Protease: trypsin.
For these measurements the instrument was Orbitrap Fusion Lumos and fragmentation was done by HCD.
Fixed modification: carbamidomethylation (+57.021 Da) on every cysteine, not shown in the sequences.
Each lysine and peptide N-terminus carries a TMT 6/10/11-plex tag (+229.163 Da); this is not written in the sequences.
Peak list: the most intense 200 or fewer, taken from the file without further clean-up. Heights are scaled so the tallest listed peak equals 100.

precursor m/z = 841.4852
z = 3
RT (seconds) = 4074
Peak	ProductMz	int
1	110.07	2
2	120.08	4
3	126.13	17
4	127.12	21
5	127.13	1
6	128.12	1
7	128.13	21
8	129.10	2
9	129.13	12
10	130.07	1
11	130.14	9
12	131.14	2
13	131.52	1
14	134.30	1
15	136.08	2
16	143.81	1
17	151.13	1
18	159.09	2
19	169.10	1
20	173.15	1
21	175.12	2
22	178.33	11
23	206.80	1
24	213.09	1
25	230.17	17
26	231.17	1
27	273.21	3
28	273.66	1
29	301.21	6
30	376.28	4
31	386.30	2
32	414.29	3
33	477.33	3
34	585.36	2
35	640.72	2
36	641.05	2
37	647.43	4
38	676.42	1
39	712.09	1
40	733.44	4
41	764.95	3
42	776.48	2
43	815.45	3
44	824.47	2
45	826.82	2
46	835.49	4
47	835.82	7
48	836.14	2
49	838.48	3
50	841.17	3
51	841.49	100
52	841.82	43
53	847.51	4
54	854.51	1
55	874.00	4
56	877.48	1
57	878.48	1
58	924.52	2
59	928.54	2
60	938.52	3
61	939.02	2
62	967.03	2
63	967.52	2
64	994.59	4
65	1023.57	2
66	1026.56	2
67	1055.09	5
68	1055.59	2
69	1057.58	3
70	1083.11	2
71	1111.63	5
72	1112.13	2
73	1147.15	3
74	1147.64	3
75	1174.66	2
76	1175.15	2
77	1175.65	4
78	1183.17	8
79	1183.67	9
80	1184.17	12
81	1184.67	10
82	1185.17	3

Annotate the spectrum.
y1 +K 376.28, y2 +T 477.33, y4 +GI 647.43, y5 +E 776.48, y6 +A 847.51, y7 +F 994.59, y8²⁺ +K 676.42, y9²⁺ +N 733.44, y11²⁺ +LE 854.51, y14²⁺ +NTE 1026.56, y15²⁺ +G 1055.09, y16²⁺ +I 1111.63, b1 +A 301.21, b2 +I 414.29, b4 +GN 585.36, b6 +TE 815.45, b7 +L 928.54, b8 +E 1057.58, b10²⁺ +NK 764.95, b11²⁺ +F 838.48, b12²⁺ +A 874.00, b13²⁺ +E 938.52, b14²⁺ +G 967.03, b15²⁺ +I 1023.57, a1 273.21, a2 386.30, precursor-H2O³⁺ 835.49, precursor-NH3³⁺ 835.82, precursor³⁺ 841.49, imm. F 120.08, cleaved tag 230.17, reporter ion 126.13, reporter ion 127.12, reporter ion 127.13, reporter ion 128.12, reporter ion 128.13, reporter ion 129.13, reporter ion 130.14, reporter ion 131.14, cleaved tag 13C 231.17, precursor³⁺ 13C 841.82, b13²⁺ 13C 939.02, y15²⁺ 13C 1055.59, y16²⁺ 13C 1112.13

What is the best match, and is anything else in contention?
#1 AIGNTELENKFAEGITK - high

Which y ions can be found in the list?
y1, y2, y4, y5, y6, y7, y8, y9, y11, y14, y15 and y16.

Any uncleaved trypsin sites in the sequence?
It contains 1, located after K10.

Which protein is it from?
Exosome RNA helicase MTR4 (MTREX, P42285), residues 1013 to 1029.

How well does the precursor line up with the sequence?
A theoretical m/z of 841.4860 puts the error at -0.9 ppm.